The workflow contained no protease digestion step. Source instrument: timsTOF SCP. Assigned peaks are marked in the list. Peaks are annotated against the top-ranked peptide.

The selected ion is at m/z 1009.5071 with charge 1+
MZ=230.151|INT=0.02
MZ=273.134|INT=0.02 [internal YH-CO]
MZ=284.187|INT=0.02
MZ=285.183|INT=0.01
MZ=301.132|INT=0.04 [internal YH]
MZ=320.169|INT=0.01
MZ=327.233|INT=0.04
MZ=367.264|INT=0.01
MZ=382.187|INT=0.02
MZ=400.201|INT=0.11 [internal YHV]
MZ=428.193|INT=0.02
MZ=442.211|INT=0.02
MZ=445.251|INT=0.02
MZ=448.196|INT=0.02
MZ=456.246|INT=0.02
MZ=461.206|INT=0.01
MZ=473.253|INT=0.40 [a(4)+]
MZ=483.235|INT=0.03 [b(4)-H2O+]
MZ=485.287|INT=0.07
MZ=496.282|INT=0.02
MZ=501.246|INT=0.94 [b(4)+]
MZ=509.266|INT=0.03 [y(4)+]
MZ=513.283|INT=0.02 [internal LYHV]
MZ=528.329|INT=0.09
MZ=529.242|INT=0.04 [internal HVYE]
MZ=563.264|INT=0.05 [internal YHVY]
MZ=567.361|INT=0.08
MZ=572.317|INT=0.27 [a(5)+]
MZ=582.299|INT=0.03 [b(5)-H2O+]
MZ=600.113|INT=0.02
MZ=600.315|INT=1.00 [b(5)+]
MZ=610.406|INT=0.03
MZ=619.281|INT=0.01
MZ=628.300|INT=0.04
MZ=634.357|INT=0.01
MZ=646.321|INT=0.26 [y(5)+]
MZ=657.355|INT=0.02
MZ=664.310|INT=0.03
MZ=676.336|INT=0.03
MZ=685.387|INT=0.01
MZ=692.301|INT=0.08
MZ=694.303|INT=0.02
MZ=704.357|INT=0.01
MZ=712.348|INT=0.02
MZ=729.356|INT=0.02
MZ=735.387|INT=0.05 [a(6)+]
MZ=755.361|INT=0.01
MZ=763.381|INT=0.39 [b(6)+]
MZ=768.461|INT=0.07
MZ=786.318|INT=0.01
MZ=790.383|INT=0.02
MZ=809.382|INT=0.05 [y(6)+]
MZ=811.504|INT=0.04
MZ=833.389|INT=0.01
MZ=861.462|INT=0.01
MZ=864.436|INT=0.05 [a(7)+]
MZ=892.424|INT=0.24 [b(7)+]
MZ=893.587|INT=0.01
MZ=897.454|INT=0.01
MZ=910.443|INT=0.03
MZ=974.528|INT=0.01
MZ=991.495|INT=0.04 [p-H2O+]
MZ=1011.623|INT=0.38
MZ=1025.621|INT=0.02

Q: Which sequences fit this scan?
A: SLYHVYEV - high, 99%

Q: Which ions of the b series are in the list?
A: b4, b5, b6 and b7.